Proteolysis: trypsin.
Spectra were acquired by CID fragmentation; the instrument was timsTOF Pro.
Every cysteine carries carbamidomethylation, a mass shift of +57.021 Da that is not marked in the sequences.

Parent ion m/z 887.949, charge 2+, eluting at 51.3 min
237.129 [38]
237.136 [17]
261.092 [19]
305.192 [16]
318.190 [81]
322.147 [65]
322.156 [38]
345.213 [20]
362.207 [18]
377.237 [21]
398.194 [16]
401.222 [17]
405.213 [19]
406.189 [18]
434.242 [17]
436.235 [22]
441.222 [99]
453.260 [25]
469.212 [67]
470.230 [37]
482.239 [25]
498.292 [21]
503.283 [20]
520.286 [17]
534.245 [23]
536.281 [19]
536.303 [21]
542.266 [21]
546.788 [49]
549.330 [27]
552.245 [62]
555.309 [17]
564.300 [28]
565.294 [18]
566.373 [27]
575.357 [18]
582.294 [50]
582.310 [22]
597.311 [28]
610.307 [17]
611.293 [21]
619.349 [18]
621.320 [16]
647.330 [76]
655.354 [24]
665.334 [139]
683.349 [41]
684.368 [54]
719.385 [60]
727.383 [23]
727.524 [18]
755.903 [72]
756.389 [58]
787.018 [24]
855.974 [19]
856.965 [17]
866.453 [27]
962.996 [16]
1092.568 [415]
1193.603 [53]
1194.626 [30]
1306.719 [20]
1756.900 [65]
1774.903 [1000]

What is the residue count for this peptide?
Residue count: 14.

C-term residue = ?
Arginine (R)

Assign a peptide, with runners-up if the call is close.
1. TYGFLTPEFWKETR: 99%

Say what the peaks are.
a2 at 237.129 | b3 at 322.147 | y3 at 405.213 | b4 at 469.212 | y8²⁺ at 546.788 | b5 at 582.294 | y9²⁺ at 597.311 | a6 at 655.354 | b6-H2O at 665.334 | b6 at 683.349 | y5 at 719.385 | y11²⁺ at 727.383 | y12²⁺ at 755.903 | y6 at 866.453 | y8 at 1092.568 | y9 at 1193.603 | precursor at 1774.903

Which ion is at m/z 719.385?
The peak at m/z 719.385 is assigned to y5, which represents the last 5 residues (WKETR), charge 1+.

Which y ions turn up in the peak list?
y3, y5, y6, y8, y9, y11 and y12.

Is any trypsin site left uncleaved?
1 missed: after K11.